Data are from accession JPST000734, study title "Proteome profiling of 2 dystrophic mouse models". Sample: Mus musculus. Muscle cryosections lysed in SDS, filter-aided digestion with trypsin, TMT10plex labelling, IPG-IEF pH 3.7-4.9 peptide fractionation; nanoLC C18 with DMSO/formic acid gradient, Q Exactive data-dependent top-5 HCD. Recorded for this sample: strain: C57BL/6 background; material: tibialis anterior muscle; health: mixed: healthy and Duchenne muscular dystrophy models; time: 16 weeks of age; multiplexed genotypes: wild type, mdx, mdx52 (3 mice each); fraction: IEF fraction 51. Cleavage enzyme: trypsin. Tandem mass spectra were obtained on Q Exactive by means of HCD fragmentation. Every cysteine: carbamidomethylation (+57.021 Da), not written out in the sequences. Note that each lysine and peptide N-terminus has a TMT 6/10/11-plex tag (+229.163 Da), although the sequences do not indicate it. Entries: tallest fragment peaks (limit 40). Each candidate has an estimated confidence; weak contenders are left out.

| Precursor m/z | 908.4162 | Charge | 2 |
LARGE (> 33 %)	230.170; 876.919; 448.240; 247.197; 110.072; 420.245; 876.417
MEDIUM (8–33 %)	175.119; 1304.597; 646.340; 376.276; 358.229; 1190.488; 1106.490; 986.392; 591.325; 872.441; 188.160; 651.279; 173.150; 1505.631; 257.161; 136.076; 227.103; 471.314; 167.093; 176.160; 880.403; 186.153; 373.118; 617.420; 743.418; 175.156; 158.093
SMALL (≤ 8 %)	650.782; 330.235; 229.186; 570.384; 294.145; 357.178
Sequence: W(diox)PTPECEM(ox)VAYR (40%)
Measured neutral mass: 1814.818 Da
Peaks accounted for:
y(1) +R 175.119
b(1) +W(diox) 448.240
b(3) +PT 646.340
b(5) +PE 872.441
y(1)-NH3 158.093
y(5)-CH4SO 591.325
y(7)-CH4SO 880.403
y(9)-CH4SO 1106.490
y(11)-CH4SO 1304.597
a(1) 420.245
parent-CH4SO²⁺ 876.417
Y immonium 136.076
tag ion 230.170
parent-CH4SO²⁺+i 876.919